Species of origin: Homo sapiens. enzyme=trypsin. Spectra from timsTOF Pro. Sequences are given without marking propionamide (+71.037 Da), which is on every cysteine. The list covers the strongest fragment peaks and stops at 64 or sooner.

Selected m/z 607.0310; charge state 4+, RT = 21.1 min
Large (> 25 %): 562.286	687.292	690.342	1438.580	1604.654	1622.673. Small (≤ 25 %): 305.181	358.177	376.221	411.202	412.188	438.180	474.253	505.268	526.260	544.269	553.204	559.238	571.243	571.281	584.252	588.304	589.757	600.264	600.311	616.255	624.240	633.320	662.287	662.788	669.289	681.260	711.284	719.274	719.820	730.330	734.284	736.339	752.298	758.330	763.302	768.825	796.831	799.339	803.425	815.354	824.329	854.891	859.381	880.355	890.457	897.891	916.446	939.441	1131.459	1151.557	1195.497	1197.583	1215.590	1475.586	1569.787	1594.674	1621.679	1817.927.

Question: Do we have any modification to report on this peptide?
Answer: The answer is no.

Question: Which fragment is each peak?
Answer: 690.342 y8; 562.286 y6; 687.292 b7; 633.320 y7; 616.255 b6; 1195.497 b13; 815.354 b9; 758.330 b8; 803.425 y9; 559.238 b5; 305.181 y3; 412.188 b4-18; 505.268 y5; 890.457 y10; 669.289 b7-18; 859.381 b18-18^2; 376.221 y4; 719.820 b15^2; 544.269 y6-18

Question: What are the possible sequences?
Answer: KDEGEGAAGAGDHKDPSLGAGEAASK
Match probability: 90%

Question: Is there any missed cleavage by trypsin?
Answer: Number missed: 2, directly after K1 and K14.

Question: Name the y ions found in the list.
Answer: y3, y4, y5, y6, y7, y8, y9 and y10.